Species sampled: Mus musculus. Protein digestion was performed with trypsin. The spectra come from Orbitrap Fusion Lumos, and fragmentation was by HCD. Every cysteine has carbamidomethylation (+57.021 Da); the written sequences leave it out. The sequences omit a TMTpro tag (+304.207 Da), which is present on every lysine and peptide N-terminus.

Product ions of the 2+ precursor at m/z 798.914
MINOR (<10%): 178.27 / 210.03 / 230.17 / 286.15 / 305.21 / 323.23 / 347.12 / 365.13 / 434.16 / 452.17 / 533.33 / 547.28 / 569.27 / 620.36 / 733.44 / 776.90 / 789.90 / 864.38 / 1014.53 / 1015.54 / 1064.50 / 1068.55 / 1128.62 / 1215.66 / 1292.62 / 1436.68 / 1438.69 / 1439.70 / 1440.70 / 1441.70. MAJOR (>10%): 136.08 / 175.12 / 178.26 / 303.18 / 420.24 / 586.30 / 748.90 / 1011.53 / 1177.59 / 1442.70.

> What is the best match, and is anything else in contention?
N(deam)LSIYDGPEQR
How sure: 0.99

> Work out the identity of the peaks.
y5 (586.30); y10 (1177.59); b1 (420.24); b6 (1011.53); y2 (303.18); y1 (175.12); Imm-Y (136.08); prec-H2O^2 (789.90); y5-NH3 (569.27); b3 (620.36); b2 (533.33); b7 (1068.55); b4 (733.44); intact tag (305.21); y7 (864.38); y2-NH3 (286.15); y9 (1064.50)

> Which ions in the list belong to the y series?
y1, y2, y5, y7, y9 and y10.